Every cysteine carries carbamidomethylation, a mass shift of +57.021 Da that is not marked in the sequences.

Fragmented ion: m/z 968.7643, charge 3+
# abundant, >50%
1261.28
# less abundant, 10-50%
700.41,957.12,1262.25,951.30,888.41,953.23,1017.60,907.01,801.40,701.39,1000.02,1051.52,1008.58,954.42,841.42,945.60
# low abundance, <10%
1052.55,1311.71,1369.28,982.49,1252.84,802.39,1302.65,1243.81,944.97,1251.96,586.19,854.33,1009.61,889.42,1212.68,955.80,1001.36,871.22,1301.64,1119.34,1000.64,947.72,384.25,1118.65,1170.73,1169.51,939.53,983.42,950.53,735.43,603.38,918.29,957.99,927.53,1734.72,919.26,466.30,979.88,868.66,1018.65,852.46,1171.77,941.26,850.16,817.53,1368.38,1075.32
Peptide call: APNTPSTSDEPSSSSSSDLYSTPHYQR[Label:13C(6)]
How sure: probable, 90%
Mods: a heavy SILAC label on R27
Matched intensity: 39%
Cleavages seen: 9 of 26
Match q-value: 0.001
Species: Saccharomyces cerevisiae
Measured neutral mass: 2903.271 Da
Residues whose order the peaks leave open: A1-N3, S6-T7, P11-S13, S14-D18, L19-R27
Peaks accounted for:
384.25 → b4
801.40 → b17-H2O++
817.53 → y14++
841.42 → y23+++
854.33 → b9-NH3
871.22 → b9
907.01 → y25-H2O+++
953.23 → y17++
982.49 → b10-H2O
1008.58 → y18-H2O++
1017.60 → y18++
1075.32 → y19++
1118.65 → y20++
1170.73 → y9
1171.77 → y9 M+1
1212.68 → y22++
1261.28 → y23++
1302.65 → y24-H2O++
1311.71 → y24++
1734.72 → b18

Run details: Source organism: Saccharomyces cerevisiae. The study seeks yeast proteins whose older copies are preferentially retained by mother cells at division, which may contribute to replicative aging. Virgin G1 cells were grown through one synchronized cycle while newly synthesized proteins were labelled with stable-isotope amino acids; mother and daughter cells were then separated and their proteomes analysed in three datasets, each fractionated. The sample: run type: fraction series; material: mother cells; time: one synchronized cell cycle from virgin G1 cells; fraction: 5. Peptides were produced with trypsin as the protease. The mass spectrometer was LTQ Orbitrap. Expect fragment mass errors of up to 0.5 m/z.